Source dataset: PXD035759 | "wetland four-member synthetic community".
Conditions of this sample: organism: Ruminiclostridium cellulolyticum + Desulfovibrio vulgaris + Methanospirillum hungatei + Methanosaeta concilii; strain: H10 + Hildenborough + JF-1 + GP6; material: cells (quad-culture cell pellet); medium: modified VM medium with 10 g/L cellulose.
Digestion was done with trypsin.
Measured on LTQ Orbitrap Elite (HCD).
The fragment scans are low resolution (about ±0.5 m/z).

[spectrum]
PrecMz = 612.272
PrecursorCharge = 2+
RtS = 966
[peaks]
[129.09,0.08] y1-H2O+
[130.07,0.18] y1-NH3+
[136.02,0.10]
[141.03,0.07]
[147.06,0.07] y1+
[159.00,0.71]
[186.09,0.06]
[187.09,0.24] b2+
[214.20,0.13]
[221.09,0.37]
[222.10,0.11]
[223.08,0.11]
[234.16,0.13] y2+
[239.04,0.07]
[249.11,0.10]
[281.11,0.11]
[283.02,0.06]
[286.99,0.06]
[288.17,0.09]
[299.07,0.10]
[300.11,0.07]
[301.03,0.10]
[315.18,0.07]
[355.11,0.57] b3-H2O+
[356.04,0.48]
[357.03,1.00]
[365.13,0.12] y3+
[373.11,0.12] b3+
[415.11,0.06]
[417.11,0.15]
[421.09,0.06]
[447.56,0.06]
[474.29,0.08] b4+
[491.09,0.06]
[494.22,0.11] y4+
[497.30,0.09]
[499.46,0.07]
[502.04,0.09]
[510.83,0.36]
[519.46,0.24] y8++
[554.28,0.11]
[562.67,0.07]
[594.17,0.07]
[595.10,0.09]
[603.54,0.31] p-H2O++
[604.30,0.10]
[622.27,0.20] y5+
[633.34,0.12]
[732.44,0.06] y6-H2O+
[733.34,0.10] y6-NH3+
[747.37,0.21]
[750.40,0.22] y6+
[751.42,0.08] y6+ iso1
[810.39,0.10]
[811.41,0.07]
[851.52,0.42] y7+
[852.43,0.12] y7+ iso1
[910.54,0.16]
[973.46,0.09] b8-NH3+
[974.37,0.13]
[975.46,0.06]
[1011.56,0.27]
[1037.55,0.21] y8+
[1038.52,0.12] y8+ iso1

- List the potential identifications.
  GEWTQQEMSK [99%]

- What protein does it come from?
  Copper amine oxidase domain protein (Ccel_1146, B8I003, Ruminiclostridium cellulolyticum), residues 241 to 250.

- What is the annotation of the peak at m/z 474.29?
  The ion b4+ gives the peak at m/z 474.29; it corresponds to the first 4 residues (GEWT), charge 1+.